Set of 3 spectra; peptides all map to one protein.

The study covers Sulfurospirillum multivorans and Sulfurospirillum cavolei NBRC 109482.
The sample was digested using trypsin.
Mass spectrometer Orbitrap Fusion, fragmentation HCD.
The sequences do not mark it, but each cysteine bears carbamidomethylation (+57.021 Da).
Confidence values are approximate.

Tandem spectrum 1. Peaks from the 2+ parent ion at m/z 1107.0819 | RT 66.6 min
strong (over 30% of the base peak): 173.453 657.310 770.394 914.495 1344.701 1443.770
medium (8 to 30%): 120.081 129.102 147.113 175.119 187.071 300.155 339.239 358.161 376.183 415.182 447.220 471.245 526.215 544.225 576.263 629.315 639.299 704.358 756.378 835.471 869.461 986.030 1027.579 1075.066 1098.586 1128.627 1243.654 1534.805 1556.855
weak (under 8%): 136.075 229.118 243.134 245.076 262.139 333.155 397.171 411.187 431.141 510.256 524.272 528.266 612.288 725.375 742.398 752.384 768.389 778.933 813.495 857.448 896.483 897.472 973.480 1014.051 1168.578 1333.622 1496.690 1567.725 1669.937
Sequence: GELDELIVTDTIPLKEANDK
Confidence in the match: 99%
Interpreted peaks:
- y1, 147.11
- y2, 262.14
- y3, 376.18
- y4, 447.22
- y5, 576.26
- y6, 704.36
- y8, 914.50
- y9, 1027.58
- y10, 1128.63
- y11, 1243.65
- y12, 1344.70
- y13, 1443.77
- y14, 1556.86
- y14 2+, 778.93
- y15, 1669.94
- y15 2+, 835.47
- y18 2+, 1014.05
- b2, 187.07
- b3, 300.16
- b4, 415.18
- b5, 544.23
- b6, 657.31
- b7, 770.39
- b8, 869.46
- y1-H2O, 129.10
- y8-H2O, 896.48
- y8-NH3, 897.47
- b4-H2O, 397.17
- b5-H2O, 526.22
- b6-H2O, 639.30
- b7-H2O, 752.38
- b11-H2O, 1168.58
- a6, 629.32
- a7, 742.40
- LD internal, 229.12
- EL internal, 243.13
- DE internal, 245.08
- PLK internal, 339.24
- ELD internal, 358.16
- LDEL internal, 471.25

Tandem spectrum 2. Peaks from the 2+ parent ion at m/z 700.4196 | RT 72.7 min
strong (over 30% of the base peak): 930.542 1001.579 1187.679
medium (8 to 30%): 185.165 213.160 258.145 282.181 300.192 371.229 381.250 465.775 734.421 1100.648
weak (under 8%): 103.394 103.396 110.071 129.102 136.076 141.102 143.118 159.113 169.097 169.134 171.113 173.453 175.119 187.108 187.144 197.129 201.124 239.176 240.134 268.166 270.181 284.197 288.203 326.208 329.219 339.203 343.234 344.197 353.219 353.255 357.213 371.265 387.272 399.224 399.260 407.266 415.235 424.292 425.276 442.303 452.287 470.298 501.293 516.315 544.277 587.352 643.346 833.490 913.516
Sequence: VLSVAPVFAEVIR
Confidence in the match: 99%
Interpreted peaks:
- y1, 175.12
- y2, 288.20
- y3, 387.27
- y4, 516.32
- y5, 587.35
- y6, 734.42
- y7, 833.49
- y8, 930.54
- y8 2+, 465.78
- y9, 1001.58
- y9 2+, 501.29
- y10, 1100.65
- y11, 1187.68
- b2, 213.16
- b3, 300.19
- b4, 399.26
- b5, 470.30
- y8-NH3, 913.52
- b3-H2O, 282.18
- b4-H2O, 381.25
- b5-H2O, 452.29
- a2, 185.17
- a4, 371.27
- a5, 442.30
- AP-CO internal, 141.10
- VA-CO internal, 143.12
- SV-CO internal, 159.11
- AP internal, 169.10
- PV-CO internal, 169.13
- VA internal, 171.11
- SV internal, 187.11
- PV internal, 197.13
- LS internal, 201.12
- SVA-H2O internal, 240.13
- SVA internal, 258.15
- VAP internal, 268.17
- PVF internal, 344.20
- LSVA internal, 371.23
- APVF internal, 415.24
- PVFAE internal, 544.28
- PVFAEV internal, 643.35

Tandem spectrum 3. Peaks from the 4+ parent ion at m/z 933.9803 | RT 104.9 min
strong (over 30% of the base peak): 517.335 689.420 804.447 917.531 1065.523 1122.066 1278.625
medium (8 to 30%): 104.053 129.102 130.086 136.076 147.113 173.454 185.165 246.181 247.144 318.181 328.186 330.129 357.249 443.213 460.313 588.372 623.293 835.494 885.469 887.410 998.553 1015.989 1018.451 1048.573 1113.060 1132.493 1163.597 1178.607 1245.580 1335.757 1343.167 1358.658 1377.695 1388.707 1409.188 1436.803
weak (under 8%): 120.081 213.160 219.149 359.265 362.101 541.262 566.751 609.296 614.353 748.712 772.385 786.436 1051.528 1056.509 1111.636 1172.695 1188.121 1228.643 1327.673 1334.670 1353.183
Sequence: EKANESEVMNIIGDVTGKDVILVDDMIDTAGTIVK
Confidence in the match: 98%
Interpreted peaks:
- y1, 147.11
- y2, 246.18
- y3, 359.27
- y4, 460.31
- y5, 517.34
- y6, 588.37
- y7, 689.42
- y8, 804.45
- y9, 917.53
- y10, 1048.57
- y11, 1163.60
- y12, 1278.63
- y13, 1377.70
- y23 2+, 1188.12
- b8, 887.41
- b9, 1018.45
- b10, 1132.49
- b10 2+, 566.75
- b11, 1245.58
- b11 2+, 623.29
- b12, 1358.66
- b19 2+, 1015.99
- b20 2+, 1065.52
- b21 2+, 1122.07
- b22 2+, 1178.61
- b25 2+, 1343.17
- y1-H2O, 129.10
- y1-NH3, 130.09
- y8-H2O, 786.44
- b20-H2O 2+, 1056.51
- b21-H2O 2+, 1113.06
- VI-CO internal, 185.17
- VI internal, 213.16
- DVI internal, 328.19
- VDD internal, 330.13
- DDM internal, 362.10
- LVDD internal, 443.21
- imm. M, 104.05

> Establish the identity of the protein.
Ribose-phosphate pyrophosphokinase (prs, A0AA86AJZ7, Sulfurospirillum multivorans).

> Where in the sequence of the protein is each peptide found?
EKANESEVMNIIGDVTGKDVILVDDMIDTAGTIVK (195-229), GELDELIVTDTIPLKEANDK (262-281), VLSVAPVFAEVIR (284-296).

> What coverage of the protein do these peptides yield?
68 of the 309 residues, or 22%.